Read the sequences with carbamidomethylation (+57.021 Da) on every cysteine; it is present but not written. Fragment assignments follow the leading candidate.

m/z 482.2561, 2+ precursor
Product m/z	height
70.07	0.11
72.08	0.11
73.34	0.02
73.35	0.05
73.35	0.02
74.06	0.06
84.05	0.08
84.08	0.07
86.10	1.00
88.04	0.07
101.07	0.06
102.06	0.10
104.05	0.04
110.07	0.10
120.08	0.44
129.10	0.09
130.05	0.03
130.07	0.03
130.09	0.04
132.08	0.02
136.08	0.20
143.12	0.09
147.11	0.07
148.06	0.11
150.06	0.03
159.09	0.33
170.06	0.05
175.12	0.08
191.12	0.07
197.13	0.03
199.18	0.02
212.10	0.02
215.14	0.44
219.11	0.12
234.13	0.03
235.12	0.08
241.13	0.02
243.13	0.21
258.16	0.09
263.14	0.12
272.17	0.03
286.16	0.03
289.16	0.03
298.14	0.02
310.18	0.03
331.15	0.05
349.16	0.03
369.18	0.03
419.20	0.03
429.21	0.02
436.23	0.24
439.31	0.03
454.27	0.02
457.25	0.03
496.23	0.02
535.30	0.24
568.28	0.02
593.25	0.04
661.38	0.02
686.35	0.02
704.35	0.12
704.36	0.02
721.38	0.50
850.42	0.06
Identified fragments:
175.12  y1
289.16  y2
436.23  y3
535.30  y4
721.38  y5
850.42  y6
243.13  b2
429.21  b3
419.20  y3-NH3
704.35  y5-NH3
215.14  a2
258.16  internal WV-CO
286.16  internal WV
72.08  V immonium
84.05  E-H2O immonium
86.10  L/I immonium
102.06  E immonium
120.08  F immonium
159.09  W immonium
Peptide call: LEWVFNR
ID confidence: secure, 99%
Mods: none
Elemental formula: C46H66N12O11
Theoretical neutral mass: 962.4974 Da
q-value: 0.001
Source protein: phosphoenolpyruvate carboxykinase (GTP) (NEMVEDRAFT_v1g166171, A7S417)
Location: 537-543
Organism: Nematostella vectensis

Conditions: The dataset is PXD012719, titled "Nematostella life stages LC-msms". The specimen is from Nematostella vectensis. Enzyme: trypsin. The mass spectrometer used for acquisition was Q Exactive. Multiply charged fragments may be listed at their singly charged m/z, since the data were charge-deconvoluted.